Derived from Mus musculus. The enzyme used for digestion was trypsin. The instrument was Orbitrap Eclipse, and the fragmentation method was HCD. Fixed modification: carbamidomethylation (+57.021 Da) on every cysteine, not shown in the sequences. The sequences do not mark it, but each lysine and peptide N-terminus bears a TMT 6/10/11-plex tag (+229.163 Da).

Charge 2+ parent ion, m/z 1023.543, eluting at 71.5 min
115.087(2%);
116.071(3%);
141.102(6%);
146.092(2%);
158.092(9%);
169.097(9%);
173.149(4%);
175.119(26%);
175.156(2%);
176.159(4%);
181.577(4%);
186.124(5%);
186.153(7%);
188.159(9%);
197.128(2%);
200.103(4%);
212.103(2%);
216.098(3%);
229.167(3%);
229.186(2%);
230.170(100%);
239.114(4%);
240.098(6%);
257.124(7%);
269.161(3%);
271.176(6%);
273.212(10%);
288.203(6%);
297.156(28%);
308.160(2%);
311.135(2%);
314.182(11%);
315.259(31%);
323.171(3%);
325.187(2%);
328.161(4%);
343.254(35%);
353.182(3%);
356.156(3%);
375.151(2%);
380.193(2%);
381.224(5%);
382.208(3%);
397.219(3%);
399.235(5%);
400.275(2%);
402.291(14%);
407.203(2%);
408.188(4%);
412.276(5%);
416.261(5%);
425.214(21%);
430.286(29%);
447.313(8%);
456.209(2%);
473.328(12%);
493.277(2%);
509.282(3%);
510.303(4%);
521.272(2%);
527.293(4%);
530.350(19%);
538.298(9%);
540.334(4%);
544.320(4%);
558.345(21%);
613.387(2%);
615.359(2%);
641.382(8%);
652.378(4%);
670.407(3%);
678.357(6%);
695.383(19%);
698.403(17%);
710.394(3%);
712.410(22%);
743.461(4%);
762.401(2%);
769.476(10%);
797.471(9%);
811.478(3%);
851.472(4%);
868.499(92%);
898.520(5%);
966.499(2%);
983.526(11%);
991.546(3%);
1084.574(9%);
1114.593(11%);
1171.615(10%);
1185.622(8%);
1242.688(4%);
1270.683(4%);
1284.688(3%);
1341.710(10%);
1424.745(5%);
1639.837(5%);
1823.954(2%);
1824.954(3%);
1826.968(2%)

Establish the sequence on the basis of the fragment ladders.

From precursor m/z 1023.543 and charge 2+, the neutral mass comes to 2045.071 Da.

y ladder as read from the C-terminus, with water plus a proton (19.018) as the base:
y1 175.119: +156.101 = R
y2 288.203: +113.084 = L/I
y3 416.261: +128.058 = Q
y4 544.320: +128.059 = Q
y5 615.359: +71.039 = A
y6 712.410: +97.051 = P
y7 811.478: +99.068 = V
y8 868.499: +57.021 = G
y9 983.526: +115.027 = D
y10 1084.574: +101.048 = T
y11 1185.622: +101.048 = T
y12 1284.688: +99.066 = V
y13 1341.710: +57.022 = G
Subtract the last y ion from the whole peptide (MH+): 704.37 = an unresolved gap

b series | from N-terminus | start H+ (1.007):
b1 343.254: +342.247 = L/I with the terminal +229.16
b2 430.286: +87.032 = S
b3 558.345: +128.059 = Q
b5 762.401: +204.056 = tentatively G + M(+15.99), order unknown

b 558.345 plus y 1341.710 differs from the neutral mass plus two protons by 147.03 = M(+15.99)

It matches LSQM(+15.99)GVTTDGVPAQQLR, which is 2045.078 Da by calculation. The masses do not tell L from I, so that choice is not read from the ladders.

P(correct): 99%
Marked peaks:
141.102,internal-PA-CO
158.092,y1-NH3
169.097,internal-PA
175.119,y1
197.128,internal-VP
200.103,internal-AQ
216.098,internal-SQ
230.170,cleaved tag
257.124,internal-QQ
271.176,y2-NH3
288.203,y2
297.156,internal-PAQ
315.259,a1
325.187,internal-GVPA
328.161,internal-AQQ
343.254,b1
375.151,internal-TTDG
399.235,y3-NH3
402.291,a2
412.276,b2-H2O
416.261,y3
425.214,internal-PAQQ
430.286,b2
527.293,y4-NH3
530.350,a3
538.298,internal-PAQQL
540.334,b3-H2O
544.320,y4
558.345,b3
615.359,y5
641.382,b4-CH4SO
695.383,y6-NH3
698.403,b5-CH4SO
712.410,y6
762.401,b5
797.471,b6-CH4SO
811.478,y7
851.472,y8-NH3
868.499,y8
898.520,b7-CH4SO
966.499,y9-NH3
983.526,y9
991.546,p-CH4SO^2+
1084.574,y10
1114.593,b9-CH4SO
1171.615,b10-CH4SO
1185.622,y11
1270.683,b11-CH4SO
1284.688,y12
1341.710,y13
1424.745,y14-CH4SO
1639.837,y16-CH4SO